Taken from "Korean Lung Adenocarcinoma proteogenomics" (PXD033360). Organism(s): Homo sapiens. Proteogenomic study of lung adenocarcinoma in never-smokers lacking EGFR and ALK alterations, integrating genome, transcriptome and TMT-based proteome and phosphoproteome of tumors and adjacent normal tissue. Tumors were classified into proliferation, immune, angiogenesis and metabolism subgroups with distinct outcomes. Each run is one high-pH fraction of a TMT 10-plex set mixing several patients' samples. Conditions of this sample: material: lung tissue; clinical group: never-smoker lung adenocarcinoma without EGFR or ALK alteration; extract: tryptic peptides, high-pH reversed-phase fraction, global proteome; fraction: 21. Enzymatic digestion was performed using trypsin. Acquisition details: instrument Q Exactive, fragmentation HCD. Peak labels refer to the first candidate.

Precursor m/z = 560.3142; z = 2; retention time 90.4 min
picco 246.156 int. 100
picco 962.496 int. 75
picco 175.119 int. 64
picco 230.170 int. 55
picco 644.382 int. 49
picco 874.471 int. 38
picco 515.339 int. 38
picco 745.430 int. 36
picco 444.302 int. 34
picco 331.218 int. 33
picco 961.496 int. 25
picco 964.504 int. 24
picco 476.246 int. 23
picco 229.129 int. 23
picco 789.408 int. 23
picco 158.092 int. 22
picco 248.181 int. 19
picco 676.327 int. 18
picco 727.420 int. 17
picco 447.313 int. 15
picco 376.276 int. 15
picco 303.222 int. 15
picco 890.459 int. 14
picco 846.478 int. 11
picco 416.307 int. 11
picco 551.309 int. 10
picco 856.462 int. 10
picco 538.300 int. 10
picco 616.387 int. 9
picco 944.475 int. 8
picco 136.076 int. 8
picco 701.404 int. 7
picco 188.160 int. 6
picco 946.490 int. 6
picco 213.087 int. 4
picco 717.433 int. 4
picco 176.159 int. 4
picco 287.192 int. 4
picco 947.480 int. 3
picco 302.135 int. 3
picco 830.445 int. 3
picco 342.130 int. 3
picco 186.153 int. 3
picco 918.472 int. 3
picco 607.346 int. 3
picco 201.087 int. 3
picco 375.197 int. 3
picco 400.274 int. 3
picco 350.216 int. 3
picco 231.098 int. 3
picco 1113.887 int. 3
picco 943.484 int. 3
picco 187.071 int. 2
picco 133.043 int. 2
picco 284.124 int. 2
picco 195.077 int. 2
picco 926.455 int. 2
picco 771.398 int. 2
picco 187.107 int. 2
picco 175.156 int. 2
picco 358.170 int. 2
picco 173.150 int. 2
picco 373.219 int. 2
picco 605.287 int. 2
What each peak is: 246.156 is y2, 175.119 is y1, 230.170 is whole tag, 644.382 is b4, 874.471 is b6, 515.339 is b3, 745.430 is b5, 444.302 is b2, 331.218 is b1, 476.246 is y4, 229.129 is y2-17, 789.408 is y7, 158.092 is y1-17, 676.327 is y6, 727.420 is b5-18, 303.222 is a1, 846.478 is a6, 416.307 is a2, 551.309 is parent-18^2+, 856.462 is b6-18, 616.387 is a4, 213.087 is ET-18 internal, 717.433 is a5, 302.135 is AET internal, 201.087 is AE internal, 375.197 is y3, 231.098 is ET internal, 284.124 is AET-18 internal, 771.398 is y7-18, 358.170 is y3-17, 605.287 is y5
What it could be: {"(tmt)-TLAETEAR": "99%"}
Monoisotopic mass: 1118.6134 Da
Precursor mass error: +0.4 ppm
Explained intensity: 70%
Bonds covered: 7 of 7
Measured neutral mass: 1118.614 Da
Peptide ends: one end was not made by the enzyme
Stretches of unproven order: none